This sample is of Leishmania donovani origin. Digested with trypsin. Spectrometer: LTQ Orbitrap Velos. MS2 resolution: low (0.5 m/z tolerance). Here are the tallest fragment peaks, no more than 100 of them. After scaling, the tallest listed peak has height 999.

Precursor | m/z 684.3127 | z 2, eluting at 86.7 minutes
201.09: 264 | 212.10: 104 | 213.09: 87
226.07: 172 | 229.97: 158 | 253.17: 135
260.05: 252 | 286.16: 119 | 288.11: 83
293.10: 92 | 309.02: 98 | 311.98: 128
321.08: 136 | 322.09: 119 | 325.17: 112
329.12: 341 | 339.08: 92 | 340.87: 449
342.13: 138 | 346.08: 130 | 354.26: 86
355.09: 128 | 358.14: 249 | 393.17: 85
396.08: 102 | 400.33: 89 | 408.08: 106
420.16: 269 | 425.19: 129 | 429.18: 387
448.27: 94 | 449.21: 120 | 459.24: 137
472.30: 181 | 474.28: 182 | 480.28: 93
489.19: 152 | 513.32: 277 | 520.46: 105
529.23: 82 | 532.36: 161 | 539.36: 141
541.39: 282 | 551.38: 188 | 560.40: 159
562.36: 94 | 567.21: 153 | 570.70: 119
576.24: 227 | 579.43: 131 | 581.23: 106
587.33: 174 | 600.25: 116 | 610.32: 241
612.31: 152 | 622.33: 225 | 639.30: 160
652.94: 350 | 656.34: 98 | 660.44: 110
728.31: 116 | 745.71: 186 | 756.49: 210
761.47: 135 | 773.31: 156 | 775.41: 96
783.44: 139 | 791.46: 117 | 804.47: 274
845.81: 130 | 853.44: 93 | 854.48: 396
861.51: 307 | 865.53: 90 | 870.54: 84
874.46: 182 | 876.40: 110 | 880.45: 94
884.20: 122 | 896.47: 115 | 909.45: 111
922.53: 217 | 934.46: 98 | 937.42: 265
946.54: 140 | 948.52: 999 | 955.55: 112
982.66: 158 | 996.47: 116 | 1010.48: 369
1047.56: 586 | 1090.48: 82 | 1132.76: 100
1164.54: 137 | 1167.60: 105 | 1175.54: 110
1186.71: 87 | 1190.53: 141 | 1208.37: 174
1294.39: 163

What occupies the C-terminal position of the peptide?
Lysine, K.

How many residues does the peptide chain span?
12 residues long.

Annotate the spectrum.
a2: 293.10
b2: 321.08
b3: 420.16
y4: 472.30
b4-H2O: 489.19
y5: 587.33
y7: 804.47
y8: 861.51
y9: 948.52
y10: 1047.56
b10-H2O: 1090.48

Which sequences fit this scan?
1. C[Carbamidomethyl]C[Carbamidomethyl]VSGC[Carbamidomethyl]GDLVLK, very strong, 99%

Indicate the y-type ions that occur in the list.
y4, y5, y7, y8, y9 and y10.

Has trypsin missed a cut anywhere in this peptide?
No missed cleavages.